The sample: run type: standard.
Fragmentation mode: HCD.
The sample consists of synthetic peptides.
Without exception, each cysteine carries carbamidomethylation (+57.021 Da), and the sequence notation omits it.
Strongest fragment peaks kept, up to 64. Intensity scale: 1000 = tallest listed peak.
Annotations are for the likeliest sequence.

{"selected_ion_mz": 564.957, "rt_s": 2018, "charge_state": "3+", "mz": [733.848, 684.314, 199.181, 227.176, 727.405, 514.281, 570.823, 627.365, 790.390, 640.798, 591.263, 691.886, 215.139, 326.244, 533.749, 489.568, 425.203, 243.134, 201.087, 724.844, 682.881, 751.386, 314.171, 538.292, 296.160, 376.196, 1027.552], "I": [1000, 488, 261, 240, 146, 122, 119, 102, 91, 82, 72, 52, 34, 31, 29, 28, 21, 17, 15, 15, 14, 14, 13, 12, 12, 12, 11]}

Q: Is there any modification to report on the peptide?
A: No, none.

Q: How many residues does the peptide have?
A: It has 15 residues.

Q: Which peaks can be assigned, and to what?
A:
| m/z | ion |
|---|---|
| 733.848 | y13 2+ |
| 684.314 | y12 2+ |
| 199.181 | a2 |
| 227.176 | b2 |
| 627.365 | b6 |
| 790.390 | y14 2+ |
| 640.798 | y11 2+ |
| 591.263 | y10 2+ |
| 326.244 | b3 |
| 533.749 | y9 2+ |
| 489.568 | y13 3+ |
| 201.087 | EA internal |
| 724.844 | y13-H2O 2+ |
| 751.386 | y6 |
| 376.196 | y6 2+ |

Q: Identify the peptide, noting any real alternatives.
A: LLVSVDEADYEAGRR
Confidence: high